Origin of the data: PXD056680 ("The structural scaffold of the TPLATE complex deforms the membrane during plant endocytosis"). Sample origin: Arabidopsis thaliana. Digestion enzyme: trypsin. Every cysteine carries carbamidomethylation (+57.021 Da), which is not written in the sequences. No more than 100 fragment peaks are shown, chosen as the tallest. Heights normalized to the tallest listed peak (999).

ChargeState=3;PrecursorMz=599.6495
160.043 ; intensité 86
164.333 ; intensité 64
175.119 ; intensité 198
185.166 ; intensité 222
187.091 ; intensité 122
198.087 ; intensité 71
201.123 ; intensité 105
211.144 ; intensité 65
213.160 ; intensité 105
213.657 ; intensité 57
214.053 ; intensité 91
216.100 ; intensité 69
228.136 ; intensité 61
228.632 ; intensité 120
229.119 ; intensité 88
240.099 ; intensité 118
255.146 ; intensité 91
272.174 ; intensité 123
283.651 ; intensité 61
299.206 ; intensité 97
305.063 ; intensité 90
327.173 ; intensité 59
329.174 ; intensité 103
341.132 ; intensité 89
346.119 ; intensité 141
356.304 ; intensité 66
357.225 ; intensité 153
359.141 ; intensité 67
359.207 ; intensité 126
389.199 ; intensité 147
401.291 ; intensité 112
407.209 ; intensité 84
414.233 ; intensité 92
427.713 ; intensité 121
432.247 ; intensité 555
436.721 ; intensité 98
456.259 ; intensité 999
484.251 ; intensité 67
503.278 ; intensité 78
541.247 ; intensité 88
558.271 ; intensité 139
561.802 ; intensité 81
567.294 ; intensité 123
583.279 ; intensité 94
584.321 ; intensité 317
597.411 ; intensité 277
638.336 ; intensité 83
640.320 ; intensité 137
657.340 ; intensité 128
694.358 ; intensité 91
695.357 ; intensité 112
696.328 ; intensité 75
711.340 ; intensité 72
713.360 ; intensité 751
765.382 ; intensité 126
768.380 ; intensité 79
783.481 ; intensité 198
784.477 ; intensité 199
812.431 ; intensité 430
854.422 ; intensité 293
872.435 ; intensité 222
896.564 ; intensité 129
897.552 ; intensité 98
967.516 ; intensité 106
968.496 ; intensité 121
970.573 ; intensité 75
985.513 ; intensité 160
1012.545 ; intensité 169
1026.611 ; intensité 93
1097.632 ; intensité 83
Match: no confident match
Measured neutral mass: 1795.927 Da